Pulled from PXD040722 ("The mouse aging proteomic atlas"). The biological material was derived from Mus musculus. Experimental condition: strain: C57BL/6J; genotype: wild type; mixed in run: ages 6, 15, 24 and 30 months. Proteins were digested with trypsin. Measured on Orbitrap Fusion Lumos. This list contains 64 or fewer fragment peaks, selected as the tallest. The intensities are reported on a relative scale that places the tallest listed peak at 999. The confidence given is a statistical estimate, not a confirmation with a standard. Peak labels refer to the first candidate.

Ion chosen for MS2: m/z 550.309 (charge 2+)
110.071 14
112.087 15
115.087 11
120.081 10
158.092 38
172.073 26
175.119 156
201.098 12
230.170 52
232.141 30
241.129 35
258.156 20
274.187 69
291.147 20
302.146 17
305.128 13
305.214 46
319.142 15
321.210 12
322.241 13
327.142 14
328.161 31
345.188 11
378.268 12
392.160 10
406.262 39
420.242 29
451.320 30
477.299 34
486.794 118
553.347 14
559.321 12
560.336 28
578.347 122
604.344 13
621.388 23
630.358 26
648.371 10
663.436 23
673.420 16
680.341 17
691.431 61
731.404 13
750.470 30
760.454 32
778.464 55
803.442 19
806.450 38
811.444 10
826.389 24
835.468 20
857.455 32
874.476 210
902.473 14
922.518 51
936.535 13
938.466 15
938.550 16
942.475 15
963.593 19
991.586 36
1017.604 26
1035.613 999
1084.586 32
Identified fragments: y_1 175.119, b_1 406.262, b_2 477.299, b_3 578.347, b_4 691.431, b_5 778.464, y_1-NH3 158.092, y_2-CH4SO 258.156, y_2-NH3 305.128, y_3-CH4SO 345.188, y_3-NH3 392.160, y_5-CH4SO 559.321, y_6-CH4SO 630.358, b_3-H2O 560.336, b_4-H2O 673.420, b_5-H2O 760.454, a_1 378.268, a_4 663.436, a_5 750.470, Imm-R-NH3 112.087, cleaved tag 305.214
Likeliest peptide: (+304.21)-TATLSM(+15.99)R
Assignment confidence: 99%
Mods: a TMTpro tag on the N-terminus and oxidation on M6
Elemental formula: C39[13C]7H83N11[15N]2O15S
Bond coverage: 6 of 6
Precursor neutral mass: 1098.603 Da
Residues whose order the peaks leave open: none